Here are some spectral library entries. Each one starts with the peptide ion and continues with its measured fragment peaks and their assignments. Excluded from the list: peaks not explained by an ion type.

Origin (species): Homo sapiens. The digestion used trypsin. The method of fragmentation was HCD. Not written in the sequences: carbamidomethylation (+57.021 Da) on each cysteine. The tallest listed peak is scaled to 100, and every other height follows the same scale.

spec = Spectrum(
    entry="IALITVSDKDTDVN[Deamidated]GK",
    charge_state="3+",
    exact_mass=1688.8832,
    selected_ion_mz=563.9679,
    m_z=[129.102,130.086,147.113,157.133,173.128,185.128,187.107,187.144,197.129,199.180,201.123,204.134,215.138,227.175,298.212,310.212,319.161,328.222,418.229,540.243,589.781,631.298,634.305,640.302,696.845,749.323,753.387,788.906,877.426,992.451,1061.463,1079.482,1178.551,1279.600],
    I=[82,21,35,88,46,100,7,8,11,45,29,68,28,22,28,10,52,12,39,18,14,7,7,57,31,11,38,32,11,8,8,38,15,25],
    label=["y1-H2O","y1-NH3","y1","a2","TV-CO internal","b2","y2-NH3","IT-CO internal","IT-H2O internal","LI-CO internal","TV internal","y2","IT internal","LI internal","b3","LIT-H2O internal","y3","LIT internal","y4","y10++","y11++","y12-H2O++","y6","y12++","y13++","y7","y14++","y15++","y8","y9","y10-H2O","y10","y11","y12"]
)
How sure: 99%

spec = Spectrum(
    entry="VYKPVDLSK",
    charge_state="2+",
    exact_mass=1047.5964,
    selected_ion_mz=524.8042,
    m_z=[129.102,130.086,136.076,147.113,169.133,197.128,201.123,216.134,234.145,235.144,263.139,292.165,312.155,316.150,329.692,347.228,385.226,393.739,425.239,440.249,462.255,475.270,512.271,561.324,640.366,658.376,702.381,768.460,786.470,949.533],
    I=[100,4,35,8,3,2,2,3,7,37,6,16,17,1,3,10,4,14,10,3,8,5,6,3,8,95,2,4,29,8],
    label=["y1-H2O","y1-NH3","Y immonium","y1","PV-CO internal","PV internal","LS internal","y2-H2O","y2","a2","b2","YK internal","PVD internal","DLS internal","y6++","y3","y7-NH3++","y7++","PVDL internal","KPVD internal","y4","y8++","PVDLS internal","y5","y6-H2O","y6","b6","y7-H2O","y7","y8"]
)
How sure: 99%

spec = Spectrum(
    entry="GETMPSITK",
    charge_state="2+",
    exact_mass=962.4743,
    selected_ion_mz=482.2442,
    m_z=[102.055,104.053,129.102,130.086,147.113,157.097,159.076,167.081,185.092,187.071,205.100,215.084,215.139,230.150,233.096,248.160,270.108,273.168,280.165,288.118,298.176,361.244,399.223,448.276,527.318,545.328,676.369,777.415],
    I=[12,7,33,10,15,15,39,5,8,33,18,3,4,4,6,16,13,6,11,21,8,4,6,5,7,100,18,30],
    label=["E immonium","M immonium","y1-H2O","y1-NH3","y1","PS-CO internal","a2","PS-H2O internal","PS internal","b2","TM-CO internal","TM-H2O internal","IT internal","y2-H2O","TM internal","y2","b3-H2O","y5++","PSI-H2O internal","b3","PSI internal","y3","PSIT internal","y4","y5-H2O","y5","y6","y7"]
)
How sure: 99%

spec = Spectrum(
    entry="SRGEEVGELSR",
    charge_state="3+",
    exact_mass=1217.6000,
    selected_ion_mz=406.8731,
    m_z=[102.055,112.087,129.102,157.097,158.092,159.076,173.128,175.119,183.113,187.071,188.121,201.123,227.114,244.140,245.124,262.150,280.127,375.235,402.209,430.204,486.266,504.277,531.251,543.287,559.246,561.298,630.318,658.313,660.365,715.333,844.376],
    I=[24,5,22,4,6,21,5,40,4,25,4,5,7,7,7,27,4,50,10,21,7,20,25,9,100,94,7,9,6,14,8],
    label=["E immonium","R-NH3 immonium","VG-CO internal","VG internal","y1-NH3","GE-CO internal","LS-CO internal","y1","LS-H2O internal","GE internal","y3++","LS internal","b2-NH3","b2","y2-NH3","y2","b5++","y3","a4","b4","y4-H2O","y4","a5","y5-H2O","b5","y5","a6","b6","y6","b7","b8"]
)
How sure: 99%

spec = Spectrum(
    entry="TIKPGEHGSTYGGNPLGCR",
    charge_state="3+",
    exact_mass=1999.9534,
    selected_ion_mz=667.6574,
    m_z=[102.055,110.072,136.076,175.119,187.144,215.139,301.658,392.170,421.180,478.204,602.307,773.368,829.870,830.389,893.914,993.457,1094.495,1238.552],
    I=[9,14,9,39,100,19,15,27,10,14,47,19,80,49,29,19,13,21],
    label=["E immonium","H immonium","Y immonium","y1","a2","b2","y5++","y3","PGEH internal","PGEHG internal","y5","y7","y16++","y8","y17++","y9","y10","y12"]
)
How sure: 99%